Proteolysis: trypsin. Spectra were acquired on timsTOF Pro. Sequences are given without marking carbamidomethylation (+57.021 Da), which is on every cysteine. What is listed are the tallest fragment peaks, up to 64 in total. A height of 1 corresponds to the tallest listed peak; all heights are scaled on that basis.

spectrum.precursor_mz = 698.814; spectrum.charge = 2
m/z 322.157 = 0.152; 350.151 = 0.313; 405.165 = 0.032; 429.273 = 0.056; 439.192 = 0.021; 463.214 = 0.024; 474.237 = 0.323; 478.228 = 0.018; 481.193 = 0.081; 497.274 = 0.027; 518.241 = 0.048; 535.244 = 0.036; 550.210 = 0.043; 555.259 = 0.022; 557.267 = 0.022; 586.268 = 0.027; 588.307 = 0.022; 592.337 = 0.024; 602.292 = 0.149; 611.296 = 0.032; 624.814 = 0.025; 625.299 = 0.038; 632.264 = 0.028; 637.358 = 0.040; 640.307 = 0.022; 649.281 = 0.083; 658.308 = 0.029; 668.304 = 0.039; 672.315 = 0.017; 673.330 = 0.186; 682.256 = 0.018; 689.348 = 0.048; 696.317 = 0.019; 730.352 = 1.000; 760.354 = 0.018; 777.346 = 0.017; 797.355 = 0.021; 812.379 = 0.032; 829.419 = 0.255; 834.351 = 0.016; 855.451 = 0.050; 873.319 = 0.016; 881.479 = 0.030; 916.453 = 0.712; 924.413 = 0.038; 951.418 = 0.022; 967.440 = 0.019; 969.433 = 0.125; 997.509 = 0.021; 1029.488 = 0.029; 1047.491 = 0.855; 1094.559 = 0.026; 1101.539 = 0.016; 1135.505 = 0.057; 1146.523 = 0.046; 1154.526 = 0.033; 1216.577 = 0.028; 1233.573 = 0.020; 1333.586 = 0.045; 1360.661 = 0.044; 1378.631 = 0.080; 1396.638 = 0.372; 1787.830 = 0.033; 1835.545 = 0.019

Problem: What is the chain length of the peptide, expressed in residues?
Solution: Length: 12 residues.

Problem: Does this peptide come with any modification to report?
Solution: No modifications to list.

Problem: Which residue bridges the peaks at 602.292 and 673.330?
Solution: The separation is 71.038, consistent with alanine (A) at residue mass 71.037.

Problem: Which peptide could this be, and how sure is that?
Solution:
#1 YWMSVGAQPSDR	highly likely, 90%

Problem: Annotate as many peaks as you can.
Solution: 322.157 a2; 350.151 b2; 474.237 y4; 481.193 b3; 550.210 b4-H2O; 602.292 y5; 649.281 b5-H2O; 673.330 y6; 730.352 y7; 777.346 b7-H2O; 829.419 y8; 916.453 y9; 1029.488 y10-H2O; 1047.491 y10; 1233.573 y11; 1396.638 precursor

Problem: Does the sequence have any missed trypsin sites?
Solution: Count: 0.

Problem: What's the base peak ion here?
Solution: m/z 730.352 = y7; the last 7 residues (GAQPSDR), charge 1+.

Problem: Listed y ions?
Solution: y4, y5, y6, y7, y8, y9, y10 and y11.

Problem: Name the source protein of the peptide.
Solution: Ribosomal protein S16 (AM587_10003721, W2JJH4), residues 61 to 72.